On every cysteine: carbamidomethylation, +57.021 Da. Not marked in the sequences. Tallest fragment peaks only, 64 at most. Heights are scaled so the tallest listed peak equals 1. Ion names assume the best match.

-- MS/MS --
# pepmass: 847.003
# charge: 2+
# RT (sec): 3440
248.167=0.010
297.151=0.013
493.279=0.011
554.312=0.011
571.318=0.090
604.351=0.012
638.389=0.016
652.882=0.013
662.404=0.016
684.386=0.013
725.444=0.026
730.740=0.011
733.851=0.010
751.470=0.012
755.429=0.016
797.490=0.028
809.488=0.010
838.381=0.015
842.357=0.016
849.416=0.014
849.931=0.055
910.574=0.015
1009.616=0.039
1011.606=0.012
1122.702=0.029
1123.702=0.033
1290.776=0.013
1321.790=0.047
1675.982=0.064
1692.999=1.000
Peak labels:
- y6, 571.318
- y8 +LI, 797.490
- y9 +L, 910.574
- y13, 1321.790
- y14++ +K, 725.444
- b10, 1009.616
- b11 +I, 1122.702
- b13 +PA, 1290.776
- y12-NH3++, 604.351
- y13-NH3++, 652.882
- p, 1692.999
- b11 isotope, 1123.702
Candidates:
- SGVKPNTVLLIPAAANK [90%]
Mods: none
Share of listed intensity explained: 81%
Backbone bonds with an ion: 7 of 16
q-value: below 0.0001
Organism: Flavobacterium johnsoniae
Precursor neutral mass: 1691.991 Da
Order not shown by the fragments: S1-V3, P5-V8, P12-A13, A14-K17

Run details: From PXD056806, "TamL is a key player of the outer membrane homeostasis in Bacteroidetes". The biological material was derived from Flavobacterium johnsoniae. The sample was digested using trypsin. The experiment used timsTOF Pro as its mass spectrometer.